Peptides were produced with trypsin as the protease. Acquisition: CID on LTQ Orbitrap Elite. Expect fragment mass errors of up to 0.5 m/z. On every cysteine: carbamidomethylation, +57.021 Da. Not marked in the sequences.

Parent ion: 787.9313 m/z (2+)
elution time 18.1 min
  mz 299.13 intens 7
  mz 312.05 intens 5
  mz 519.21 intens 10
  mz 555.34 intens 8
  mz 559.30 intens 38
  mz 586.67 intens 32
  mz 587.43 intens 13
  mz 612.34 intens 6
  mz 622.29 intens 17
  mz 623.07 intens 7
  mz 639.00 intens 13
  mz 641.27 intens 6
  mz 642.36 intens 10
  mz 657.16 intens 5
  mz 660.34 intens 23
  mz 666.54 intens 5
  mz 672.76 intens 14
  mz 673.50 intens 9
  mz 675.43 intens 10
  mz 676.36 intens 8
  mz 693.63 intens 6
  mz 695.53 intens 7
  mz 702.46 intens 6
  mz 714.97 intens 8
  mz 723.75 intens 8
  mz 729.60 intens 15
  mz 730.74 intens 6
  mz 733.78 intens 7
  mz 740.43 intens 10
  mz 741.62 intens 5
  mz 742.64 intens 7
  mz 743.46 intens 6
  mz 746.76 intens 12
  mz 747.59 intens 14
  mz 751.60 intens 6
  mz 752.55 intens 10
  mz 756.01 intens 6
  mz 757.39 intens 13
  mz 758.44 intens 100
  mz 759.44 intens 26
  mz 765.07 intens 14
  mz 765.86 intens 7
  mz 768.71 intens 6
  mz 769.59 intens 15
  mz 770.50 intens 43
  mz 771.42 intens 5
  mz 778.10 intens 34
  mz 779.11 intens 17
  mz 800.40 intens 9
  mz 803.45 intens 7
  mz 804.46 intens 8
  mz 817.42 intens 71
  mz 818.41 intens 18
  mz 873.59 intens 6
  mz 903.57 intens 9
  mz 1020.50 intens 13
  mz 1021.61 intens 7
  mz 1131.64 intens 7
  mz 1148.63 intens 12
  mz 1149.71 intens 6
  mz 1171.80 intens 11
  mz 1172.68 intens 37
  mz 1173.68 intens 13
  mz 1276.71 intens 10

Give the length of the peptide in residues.
The peptide is 14 residues long.

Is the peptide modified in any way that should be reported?
No modification to report.

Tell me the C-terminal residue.
It is lysine (K).

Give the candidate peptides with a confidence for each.
- NAIKQFDPKTGEVK (confidence 0.99)

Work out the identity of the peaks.
b3 299.13
b5 555.34
y11++ 639.00
y12++ 695.53
b6 702.46
y7-H2O 740.43
y7-H2O M+1 741.62
y7 758.44
y7 M+1 759.44
b7-NH3 800.40
b7 817.42
b7 M+1 818.41
y8 873.59
y9 1020.50
y9 M+1 1021.61
y10-NH3 1131.64
y10 1148.63
y10 M+1 1149.71
y11 1276.71

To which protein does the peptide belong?
5'-nucleotidase, lipoprotein e(P4) family (D7S40_06905, A0A641A9C1), residues 283 to 296 (not unique: other genes encoding it, 4).

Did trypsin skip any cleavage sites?
The enzyme failed to cut after K4 and K9, giving a count of 2.

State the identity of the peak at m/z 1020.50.
That peak, m/z 1020.50, is y9: the last 9 residues (FDPKTGEVK), charge 1+.

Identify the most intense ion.
m/z 758.44 is due to y7, that is, the last 7 residues (PKTGEVK), charge 1+.